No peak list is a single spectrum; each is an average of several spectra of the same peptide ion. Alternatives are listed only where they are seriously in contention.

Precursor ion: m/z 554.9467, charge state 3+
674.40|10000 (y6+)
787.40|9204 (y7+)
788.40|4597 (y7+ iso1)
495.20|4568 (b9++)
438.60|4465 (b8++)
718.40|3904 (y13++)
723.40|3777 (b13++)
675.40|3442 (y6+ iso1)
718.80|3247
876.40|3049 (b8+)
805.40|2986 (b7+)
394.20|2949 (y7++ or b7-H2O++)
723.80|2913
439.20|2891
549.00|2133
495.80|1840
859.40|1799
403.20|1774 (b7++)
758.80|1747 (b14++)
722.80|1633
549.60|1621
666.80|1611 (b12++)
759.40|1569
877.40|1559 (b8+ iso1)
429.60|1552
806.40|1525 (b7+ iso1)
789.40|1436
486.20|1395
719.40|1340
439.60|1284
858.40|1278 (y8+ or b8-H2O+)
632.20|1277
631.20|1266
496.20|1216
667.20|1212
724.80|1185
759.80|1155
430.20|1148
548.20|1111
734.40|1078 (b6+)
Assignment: NLTEEM(+15.99)AALDDIIAK, 0.90
Modified residues: oxidation on M6
Chemical formula: C70H119N17O27S
Calculated monoisotopic mass: 1661.8182 Da
Order taken from the database: N1-L2, T3-M6, D10-I12

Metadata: The sample analysed here came from Danio rerio. Fragmentation | CID. Expect fragment mass errors of up to 0.5 m/z.